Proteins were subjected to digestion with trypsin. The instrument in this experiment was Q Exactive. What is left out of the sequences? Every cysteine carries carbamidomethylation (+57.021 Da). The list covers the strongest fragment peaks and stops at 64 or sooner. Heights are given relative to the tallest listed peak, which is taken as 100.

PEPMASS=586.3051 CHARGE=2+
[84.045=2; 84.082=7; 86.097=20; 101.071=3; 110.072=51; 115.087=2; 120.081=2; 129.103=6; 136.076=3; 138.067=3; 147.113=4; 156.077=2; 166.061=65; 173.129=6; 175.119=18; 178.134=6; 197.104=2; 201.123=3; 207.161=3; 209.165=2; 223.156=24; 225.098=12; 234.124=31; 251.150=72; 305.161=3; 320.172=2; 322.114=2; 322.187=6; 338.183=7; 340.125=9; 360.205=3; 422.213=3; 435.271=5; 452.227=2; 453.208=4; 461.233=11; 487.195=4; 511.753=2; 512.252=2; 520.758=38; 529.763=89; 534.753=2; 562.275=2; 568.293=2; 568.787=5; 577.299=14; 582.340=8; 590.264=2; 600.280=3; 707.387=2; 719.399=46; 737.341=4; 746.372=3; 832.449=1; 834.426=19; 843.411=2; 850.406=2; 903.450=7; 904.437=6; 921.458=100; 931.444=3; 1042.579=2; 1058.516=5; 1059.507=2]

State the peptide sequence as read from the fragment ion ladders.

A precursor at m/z 586.3051 with charge 2+ means a neutral mass of 1170.596 Da.

y series | from C-terminus | start H2O + H+ (19.018):
y1 175.119: +156.101 = R
y2 322.187: +147.068 = F
y3 435.271: +113.084 = L/I
y4 582.340: +147.069 = F
y5 719.399: +137.059 = H
y6 834.426: +115.027 = D
y7 921.458: +87.032 = S
y8 1058.516: +137.058 = H
MH+ - last y ion: 113.09 = L/I

b series, N-terminal residue first, counted from a proton (1.007):
b2 251.150: +250.143 = possibly H + L/I
b3 338.183: +87.033 = S
b4 453.208: +115.025 = D
b5 590.264: +137.056 = H
b6 737.341: +147.077 = F
Last b ion to whole peptide (MH+, less water): 416.25 = a gap, left open

Spectrum assigned to IHSDHFIFR (calc. 1170.593 Da). The steps do not tell L from I, so the letters chosen there are not shown by the ladders.

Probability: 99%
Fragment matches: 175.119: y1; 322.187: y2; 435.271: y3; 582.340: y4; 719.399: y5; 360.205: y5++; 834.426: y6; 921.458: y7; 461.233: y7++; 1058.516: y8; 529.763: y8++; 251.150: b2; 338.183: b3; 453.208: b4; 590.264: b5; 737.341: b6; 305.161: y2-NH3; 903.450: y7-H2O; 904.437: y7-NH3; 452.227: y7-H2O++; 520.758: y8-H2O++; 320.172: b3-H2O; 223.156: a2; 562.275: a5; 577.299: p-H2O++; 197.104: internal-HS-CO; 225.098: internal-HS; 322.114: internal-HSD-H2O; 340.125: internal-HSD; 487.195: internal-SDHF; 86.097: Imm-L/I; 110.072: Imm-H; 120.081: Imm-F; 1059.507: y8 13C